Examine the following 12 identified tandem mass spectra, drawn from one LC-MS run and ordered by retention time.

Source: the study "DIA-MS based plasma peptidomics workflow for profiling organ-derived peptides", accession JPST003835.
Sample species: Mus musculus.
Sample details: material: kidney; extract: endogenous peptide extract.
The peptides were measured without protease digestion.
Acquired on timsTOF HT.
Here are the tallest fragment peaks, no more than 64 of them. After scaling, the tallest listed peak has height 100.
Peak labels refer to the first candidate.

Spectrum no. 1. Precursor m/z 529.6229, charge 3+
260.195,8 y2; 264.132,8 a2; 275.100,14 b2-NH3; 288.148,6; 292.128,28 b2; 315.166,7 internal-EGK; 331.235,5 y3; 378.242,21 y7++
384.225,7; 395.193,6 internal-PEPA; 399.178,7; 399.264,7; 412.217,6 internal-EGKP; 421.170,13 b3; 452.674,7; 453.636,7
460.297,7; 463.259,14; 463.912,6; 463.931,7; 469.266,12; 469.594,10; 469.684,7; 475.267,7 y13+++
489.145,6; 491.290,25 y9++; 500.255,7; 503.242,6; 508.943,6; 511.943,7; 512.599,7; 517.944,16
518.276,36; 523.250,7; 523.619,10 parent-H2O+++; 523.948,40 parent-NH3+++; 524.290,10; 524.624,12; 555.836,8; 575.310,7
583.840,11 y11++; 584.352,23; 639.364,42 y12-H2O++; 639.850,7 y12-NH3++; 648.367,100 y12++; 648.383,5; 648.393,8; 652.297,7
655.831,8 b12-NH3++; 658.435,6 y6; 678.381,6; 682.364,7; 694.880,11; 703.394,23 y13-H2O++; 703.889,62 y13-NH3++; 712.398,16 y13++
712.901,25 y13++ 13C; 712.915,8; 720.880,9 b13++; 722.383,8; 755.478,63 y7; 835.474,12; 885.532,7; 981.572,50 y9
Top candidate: YQEGKPEPAKQALK
Conf.: 99%

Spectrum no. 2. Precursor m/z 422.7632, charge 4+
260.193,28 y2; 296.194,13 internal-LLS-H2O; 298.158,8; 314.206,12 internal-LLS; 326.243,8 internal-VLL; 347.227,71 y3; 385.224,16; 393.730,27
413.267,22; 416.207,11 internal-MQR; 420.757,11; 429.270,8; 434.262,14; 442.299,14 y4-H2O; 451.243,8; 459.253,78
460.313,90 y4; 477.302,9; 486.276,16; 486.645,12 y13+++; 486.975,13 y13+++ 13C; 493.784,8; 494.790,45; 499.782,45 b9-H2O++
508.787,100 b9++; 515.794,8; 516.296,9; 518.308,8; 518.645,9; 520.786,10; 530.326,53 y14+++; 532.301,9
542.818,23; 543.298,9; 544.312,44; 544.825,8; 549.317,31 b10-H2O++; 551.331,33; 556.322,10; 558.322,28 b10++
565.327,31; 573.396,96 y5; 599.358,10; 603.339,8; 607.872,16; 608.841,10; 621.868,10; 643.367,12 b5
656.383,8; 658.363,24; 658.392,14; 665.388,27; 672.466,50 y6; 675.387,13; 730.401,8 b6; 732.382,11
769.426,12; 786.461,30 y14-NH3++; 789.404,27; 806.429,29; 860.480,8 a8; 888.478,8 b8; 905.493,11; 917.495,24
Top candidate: VMQRKSTGKVLLSLK
Conf.: 99%

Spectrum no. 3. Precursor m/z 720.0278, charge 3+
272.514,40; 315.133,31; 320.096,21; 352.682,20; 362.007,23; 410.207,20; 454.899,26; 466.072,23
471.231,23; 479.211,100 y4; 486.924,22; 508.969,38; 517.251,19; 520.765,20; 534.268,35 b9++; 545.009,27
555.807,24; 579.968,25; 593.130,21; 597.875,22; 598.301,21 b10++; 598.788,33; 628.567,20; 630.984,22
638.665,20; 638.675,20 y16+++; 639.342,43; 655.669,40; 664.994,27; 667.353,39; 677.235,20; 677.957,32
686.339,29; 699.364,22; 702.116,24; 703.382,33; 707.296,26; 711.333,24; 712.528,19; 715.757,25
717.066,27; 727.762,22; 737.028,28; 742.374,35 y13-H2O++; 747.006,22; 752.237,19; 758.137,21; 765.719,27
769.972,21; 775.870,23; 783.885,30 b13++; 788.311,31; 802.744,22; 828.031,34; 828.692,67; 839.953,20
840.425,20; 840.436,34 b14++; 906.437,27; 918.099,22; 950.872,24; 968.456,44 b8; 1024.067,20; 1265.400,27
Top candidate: [Acetyl]-SDKRQSSHVQSQRIPESF
Conf.: 90%

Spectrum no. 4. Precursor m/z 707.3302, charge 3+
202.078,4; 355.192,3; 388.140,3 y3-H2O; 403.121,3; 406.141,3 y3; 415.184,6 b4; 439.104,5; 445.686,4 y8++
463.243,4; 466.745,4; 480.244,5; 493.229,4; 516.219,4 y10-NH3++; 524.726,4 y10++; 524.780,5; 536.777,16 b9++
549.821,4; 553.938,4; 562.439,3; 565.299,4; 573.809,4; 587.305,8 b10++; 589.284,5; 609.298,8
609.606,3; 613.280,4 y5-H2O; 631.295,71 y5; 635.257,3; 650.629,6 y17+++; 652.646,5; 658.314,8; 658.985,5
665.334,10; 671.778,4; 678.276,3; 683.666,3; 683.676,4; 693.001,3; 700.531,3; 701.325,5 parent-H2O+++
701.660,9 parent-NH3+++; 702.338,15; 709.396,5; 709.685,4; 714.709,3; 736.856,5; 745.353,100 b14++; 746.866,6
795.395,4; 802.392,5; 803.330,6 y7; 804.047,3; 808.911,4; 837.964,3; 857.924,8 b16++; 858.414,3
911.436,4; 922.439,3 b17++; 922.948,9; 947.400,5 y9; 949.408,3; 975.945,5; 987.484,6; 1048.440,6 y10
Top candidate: GLEDERKMLTGSGDPKEEE
Conf.: 90%

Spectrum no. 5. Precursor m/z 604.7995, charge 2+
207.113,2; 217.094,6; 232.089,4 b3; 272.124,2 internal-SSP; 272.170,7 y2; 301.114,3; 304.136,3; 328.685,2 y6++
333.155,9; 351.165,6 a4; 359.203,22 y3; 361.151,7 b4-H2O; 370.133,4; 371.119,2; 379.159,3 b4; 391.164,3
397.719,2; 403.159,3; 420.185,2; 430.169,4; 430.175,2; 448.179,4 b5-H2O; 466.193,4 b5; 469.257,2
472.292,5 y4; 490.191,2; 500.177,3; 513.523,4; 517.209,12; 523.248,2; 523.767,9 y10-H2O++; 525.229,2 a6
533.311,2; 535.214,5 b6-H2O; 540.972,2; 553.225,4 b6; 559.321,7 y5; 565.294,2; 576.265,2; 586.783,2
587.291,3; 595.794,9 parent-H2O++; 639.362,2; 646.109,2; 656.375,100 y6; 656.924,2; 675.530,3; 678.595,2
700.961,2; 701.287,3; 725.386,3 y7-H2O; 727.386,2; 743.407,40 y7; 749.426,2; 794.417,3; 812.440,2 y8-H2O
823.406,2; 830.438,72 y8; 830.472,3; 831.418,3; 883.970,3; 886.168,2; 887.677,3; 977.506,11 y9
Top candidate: SGSFSSPSISPR
Conf.: 99%

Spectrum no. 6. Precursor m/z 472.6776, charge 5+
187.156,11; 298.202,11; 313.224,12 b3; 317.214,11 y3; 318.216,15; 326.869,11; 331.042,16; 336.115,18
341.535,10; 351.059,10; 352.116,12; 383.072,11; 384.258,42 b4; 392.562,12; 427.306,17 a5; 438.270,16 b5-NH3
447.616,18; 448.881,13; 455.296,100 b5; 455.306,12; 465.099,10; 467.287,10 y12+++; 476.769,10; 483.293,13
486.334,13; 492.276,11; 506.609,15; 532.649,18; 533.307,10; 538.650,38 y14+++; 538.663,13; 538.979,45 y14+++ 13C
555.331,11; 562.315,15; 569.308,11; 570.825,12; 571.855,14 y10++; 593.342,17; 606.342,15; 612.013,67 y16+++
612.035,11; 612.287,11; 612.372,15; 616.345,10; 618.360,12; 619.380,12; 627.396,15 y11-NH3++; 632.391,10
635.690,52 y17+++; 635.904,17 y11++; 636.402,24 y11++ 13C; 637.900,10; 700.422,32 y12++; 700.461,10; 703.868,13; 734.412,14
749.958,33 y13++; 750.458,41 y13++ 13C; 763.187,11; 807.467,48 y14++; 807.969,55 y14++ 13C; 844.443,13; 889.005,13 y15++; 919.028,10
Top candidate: KALAAAGYDVEKNNSRIKLGLK
Conf.: 99%

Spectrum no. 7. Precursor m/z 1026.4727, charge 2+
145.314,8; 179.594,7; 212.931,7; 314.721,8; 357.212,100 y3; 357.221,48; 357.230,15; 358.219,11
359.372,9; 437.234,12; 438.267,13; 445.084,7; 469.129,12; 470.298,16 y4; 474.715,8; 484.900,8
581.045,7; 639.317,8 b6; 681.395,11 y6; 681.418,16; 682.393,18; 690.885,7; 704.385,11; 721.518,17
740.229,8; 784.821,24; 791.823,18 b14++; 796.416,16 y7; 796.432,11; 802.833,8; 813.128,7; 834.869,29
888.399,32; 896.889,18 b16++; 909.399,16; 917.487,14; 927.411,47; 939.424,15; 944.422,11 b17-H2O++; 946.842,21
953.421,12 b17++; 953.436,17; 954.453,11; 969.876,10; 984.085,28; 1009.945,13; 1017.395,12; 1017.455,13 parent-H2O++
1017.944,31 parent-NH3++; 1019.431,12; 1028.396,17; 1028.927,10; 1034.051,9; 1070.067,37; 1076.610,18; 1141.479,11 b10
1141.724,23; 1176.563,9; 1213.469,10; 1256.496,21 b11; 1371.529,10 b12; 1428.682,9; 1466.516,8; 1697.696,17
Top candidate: AQPADREEEDDDPNLPIQ
Conf.: 90%

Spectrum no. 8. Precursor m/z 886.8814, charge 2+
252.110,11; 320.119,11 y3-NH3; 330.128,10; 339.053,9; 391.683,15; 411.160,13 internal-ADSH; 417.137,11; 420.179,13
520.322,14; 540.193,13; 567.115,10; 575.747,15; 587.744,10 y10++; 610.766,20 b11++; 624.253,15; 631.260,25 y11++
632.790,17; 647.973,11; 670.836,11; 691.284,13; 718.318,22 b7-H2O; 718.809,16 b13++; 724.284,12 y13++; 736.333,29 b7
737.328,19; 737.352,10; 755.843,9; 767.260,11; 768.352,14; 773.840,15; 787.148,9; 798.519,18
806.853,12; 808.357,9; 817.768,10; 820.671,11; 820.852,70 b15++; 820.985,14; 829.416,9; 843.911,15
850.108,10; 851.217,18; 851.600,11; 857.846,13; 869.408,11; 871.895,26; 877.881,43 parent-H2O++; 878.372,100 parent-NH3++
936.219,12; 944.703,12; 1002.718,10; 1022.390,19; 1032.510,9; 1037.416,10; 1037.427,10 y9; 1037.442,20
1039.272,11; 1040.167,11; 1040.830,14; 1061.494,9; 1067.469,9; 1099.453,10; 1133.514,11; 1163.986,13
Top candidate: [Gln->pyro-Glu]-QLTADSHPSYHTDGFN
Conf.: 90%

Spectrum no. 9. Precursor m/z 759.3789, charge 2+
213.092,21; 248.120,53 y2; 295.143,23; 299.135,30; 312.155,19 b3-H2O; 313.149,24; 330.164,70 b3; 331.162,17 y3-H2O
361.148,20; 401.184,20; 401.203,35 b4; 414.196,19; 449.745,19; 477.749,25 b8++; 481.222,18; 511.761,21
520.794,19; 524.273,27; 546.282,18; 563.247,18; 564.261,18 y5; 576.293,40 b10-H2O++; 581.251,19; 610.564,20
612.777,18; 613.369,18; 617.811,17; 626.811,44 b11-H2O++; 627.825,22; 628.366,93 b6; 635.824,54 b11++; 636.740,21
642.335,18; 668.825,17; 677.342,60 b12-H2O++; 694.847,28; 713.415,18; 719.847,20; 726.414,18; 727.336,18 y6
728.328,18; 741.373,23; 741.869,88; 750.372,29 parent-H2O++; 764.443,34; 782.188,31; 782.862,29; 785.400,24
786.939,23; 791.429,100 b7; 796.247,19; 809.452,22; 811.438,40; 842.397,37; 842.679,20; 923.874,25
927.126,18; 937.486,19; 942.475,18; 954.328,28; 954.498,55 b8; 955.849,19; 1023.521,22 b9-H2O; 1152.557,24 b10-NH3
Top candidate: [Acetyl]-TSVAKVYYSQTTQ
Conf.: 99%

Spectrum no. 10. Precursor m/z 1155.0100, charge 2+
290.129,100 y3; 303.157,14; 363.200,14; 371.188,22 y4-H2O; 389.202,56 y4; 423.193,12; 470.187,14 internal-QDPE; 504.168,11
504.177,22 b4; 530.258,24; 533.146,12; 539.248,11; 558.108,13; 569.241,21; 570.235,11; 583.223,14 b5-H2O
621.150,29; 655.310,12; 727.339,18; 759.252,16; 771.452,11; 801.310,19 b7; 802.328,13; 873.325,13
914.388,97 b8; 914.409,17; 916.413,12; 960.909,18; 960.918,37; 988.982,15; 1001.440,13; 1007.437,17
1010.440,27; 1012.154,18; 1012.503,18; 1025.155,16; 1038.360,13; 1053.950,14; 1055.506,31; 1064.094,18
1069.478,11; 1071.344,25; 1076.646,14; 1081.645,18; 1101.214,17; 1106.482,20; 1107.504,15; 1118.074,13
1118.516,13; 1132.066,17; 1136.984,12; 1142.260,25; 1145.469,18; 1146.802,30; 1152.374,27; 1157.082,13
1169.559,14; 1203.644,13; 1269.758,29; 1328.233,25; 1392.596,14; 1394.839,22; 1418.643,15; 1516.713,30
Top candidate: EMQDPEALPTEQTATDYVPSS
Conf.: 90%

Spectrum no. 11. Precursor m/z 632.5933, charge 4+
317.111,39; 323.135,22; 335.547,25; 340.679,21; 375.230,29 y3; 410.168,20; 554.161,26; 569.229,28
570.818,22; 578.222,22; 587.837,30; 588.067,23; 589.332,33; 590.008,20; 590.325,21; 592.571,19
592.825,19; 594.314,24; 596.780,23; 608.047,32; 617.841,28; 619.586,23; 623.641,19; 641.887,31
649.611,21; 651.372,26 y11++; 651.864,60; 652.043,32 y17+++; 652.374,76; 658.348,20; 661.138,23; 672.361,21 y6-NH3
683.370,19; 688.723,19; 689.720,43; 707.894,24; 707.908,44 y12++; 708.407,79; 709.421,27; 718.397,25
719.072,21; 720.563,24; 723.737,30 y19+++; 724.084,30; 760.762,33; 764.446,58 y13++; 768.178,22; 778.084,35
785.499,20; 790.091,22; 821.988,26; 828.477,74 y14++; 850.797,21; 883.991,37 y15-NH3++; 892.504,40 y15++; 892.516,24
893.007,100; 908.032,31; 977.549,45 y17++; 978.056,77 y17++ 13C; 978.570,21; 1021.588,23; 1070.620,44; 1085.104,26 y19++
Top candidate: [Acetyl]-TSQSQGIQQLLQAEKRAKDKLD
Conf.: 90%

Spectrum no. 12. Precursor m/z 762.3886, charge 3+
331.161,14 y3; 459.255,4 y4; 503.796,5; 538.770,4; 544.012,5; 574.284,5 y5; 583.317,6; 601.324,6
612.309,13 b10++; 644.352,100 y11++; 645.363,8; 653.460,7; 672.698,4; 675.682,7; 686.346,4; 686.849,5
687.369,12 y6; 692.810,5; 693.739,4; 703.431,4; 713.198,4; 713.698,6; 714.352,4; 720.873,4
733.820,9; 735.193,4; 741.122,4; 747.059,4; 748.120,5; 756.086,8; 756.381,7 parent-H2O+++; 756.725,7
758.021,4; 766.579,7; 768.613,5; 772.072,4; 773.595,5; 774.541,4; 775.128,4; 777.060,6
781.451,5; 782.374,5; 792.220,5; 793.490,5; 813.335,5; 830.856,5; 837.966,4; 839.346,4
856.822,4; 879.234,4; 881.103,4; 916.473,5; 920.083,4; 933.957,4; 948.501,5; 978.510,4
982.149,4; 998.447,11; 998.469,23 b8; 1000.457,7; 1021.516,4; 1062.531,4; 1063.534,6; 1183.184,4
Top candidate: FPTFKFDDPKFEVIDKPQS
Conf.: 90%